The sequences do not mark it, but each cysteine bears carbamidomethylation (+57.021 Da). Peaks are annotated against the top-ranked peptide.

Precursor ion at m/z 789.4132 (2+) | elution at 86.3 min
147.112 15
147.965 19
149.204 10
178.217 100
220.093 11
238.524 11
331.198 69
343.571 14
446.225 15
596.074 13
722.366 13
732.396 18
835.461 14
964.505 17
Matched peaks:
147.11 y_1 +K
331.20 y_3 +PS
446.23 y_4 +D
722.37 y_6 +YI
835.46 y_7 +L
964.51 y_8 +E
Hits:
1. [Gln->pyro-Glu]-QLFK[GG]ELYIDPSK: 99%
Modifications: cyclisation to pyroglutamate on the N-terminus and a diglycine remnant of ubiquitin on K4
Theoretical neutral mass: 1576.8137 Da
Precursor mass error: -1.2 ppm
Share of listed intensity explained: 42%
Backbone bonds with an ion: 6 of 11
Taxon: Homo sapiens
Precursor neutral mass: 1576.812 Da

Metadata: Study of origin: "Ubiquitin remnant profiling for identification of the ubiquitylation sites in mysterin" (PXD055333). Species sampled: Homo sapiens. Sample conditions: strain: HEK293T; material: cells; genotype: mysterin RING finger and ATPase mutant (H4014N/K2426A/K2775A) overexpression; extract: K-ε-GG ubiquitin remnant peptide enrichment. Enzyme used for proteolysis: trypsin. Run on Orbitrap Fusion Lumos, fragmented with HCD.